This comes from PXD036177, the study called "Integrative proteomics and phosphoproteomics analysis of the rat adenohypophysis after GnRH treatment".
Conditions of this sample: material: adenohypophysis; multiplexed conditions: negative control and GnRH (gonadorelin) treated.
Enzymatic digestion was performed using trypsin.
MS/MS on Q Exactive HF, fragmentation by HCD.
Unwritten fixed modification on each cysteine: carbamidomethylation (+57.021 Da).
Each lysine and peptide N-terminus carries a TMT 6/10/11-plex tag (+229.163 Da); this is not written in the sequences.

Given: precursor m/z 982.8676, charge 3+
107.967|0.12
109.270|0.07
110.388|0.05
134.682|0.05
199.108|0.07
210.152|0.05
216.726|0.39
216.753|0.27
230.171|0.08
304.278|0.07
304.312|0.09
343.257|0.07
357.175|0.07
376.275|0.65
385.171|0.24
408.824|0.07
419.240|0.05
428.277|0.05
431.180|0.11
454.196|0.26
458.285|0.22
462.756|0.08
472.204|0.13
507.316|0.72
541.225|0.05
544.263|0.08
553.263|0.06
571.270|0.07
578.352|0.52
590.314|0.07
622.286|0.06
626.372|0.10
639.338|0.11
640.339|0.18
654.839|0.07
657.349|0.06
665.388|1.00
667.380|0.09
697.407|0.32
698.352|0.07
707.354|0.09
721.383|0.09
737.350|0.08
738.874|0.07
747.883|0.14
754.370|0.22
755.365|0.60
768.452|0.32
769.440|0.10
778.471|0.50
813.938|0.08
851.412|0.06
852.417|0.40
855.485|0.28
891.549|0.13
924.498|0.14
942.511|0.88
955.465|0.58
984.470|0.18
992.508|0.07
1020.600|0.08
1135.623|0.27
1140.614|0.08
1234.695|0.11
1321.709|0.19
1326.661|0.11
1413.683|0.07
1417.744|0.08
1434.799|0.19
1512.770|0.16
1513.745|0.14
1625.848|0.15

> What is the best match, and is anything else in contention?
1) LDPAAASSPTGESVISVDELISAMK (firm, 99%)

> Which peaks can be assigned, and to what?
199.108: PT internal | 230.171: whole tag | 343.257: b1 | 376.275: y1 | 385.171: PTGE internal | 431.180: SVDE internal | 458.285: b2 | 472.204: PTGES internal | 507.316: y2 | 571.270: PTGESV internal | 578.352: y3 | 626.372: b4 | 665.388: y4 | 697.407: b5 | 768.452: b6 | 778.471: y5 | 855.485: b7 | 891.549: y6 | 924.498: b8-H2O | 942.511: b8 | 1020.600: y7 | 1135.623: y8 | 1140.614: b10 | 1234.695: y9 | 1321.709: y10 | 1326.661: b12 | 1413.683: b13 | 1434.799: y11 | 1512.770: b14 | 1625.848: b15

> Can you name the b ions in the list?
b1, b2, b4, b5, b6, b7, b8, b10, b12, b13, b14 and b15.

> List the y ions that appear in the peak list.
y1, y2, y3, y4, y5, y6, y7, y8, y9, y10 and y11.